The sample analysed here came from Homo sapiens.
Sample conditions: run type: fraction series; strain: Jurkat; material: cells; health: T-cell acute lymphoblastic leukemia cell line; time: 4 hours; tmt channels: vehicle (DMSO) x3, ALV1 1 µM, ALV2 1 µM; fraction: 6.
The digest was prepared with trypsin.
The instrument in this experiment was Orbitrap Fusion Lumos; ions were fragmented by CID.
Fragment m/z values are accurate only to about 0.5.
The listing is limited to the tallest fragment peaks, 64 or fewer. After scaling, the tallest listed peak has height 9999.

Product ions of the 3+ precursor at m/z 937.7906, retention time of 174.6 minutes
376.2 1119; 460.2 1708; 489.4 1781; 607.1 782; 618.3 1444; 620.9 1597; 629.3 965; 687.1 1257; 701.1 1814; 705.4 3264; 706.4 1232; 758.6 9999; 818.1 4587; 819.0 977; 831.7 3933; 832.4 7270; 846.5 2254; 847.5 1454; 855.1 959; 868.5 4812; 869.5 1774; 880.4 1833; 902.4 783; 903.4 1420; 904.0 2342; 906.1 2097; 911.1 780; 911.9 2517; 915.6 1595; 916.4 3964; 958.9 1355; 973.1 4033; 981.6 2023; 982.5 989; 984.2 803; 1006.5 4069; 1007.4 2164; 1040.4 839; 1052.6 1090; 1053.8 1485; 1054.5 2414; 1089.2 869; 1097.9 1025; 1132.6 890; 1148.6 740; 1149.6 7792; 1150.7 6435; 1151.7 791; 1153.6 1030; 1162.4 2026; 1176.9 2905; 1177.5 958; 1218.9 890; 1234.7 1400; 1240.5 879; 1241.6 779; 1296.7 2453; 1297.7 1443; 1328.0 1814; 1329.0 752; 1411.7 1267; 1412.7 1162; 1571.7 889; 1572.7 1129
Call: [+229.1629]-DDWTVC[+57.0215]PHC[+57.0215]DFPALYSELK[+229.1629]
Confidence: high, 99%
Mods: a TMT 6/10/11-plex tag on the N-terminus, carbamidomethylation on C6, carbamidomethylation on C9 and a TMT 6/10/11-plex tag on K19; Monoisotopic mass: 2810.3450 Da; Bonds covered: 14 of 18; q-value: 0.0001; Protein match: WD repeat-containing protein 19 (WDR19, Q8NEZ3)
Ions assigned: 376.2 -> y1; 489.4 -> y2; 705.4 -> y4; 868.5 -> y5; 981.6 -> y6; 1052.6 -> y7; 1149.6 -> y8; 1296.7 -> y9; 1411.7 -> y10; 1571.7 -> y11; 855.1 -> y12++; 903.4 -> y13++; 1176.9 -> y17++; 460.2 -> b2; 1006.5 -> b6; 1240.5 -> b8; 620.9 -> b8++; 701.1 -> b9++; 758.6 -> b10++; 831.7 -> b11++; 880.4 -> b12++; 1097.9 -> b16++; 1162.4 -> b17++; 1218.9 -> b18++; 1132.6 -> y8-NH3; 618.3 -> y3 or a3; 869.5 -> y5 13C; 982.5 -> y6 13C; 1007.4 -> b6 13C; 1150.7 -> y8 13C; 1241.6 -> b8 13C; 1297.7 -> y9 13C; 1412.7 -> y10 13C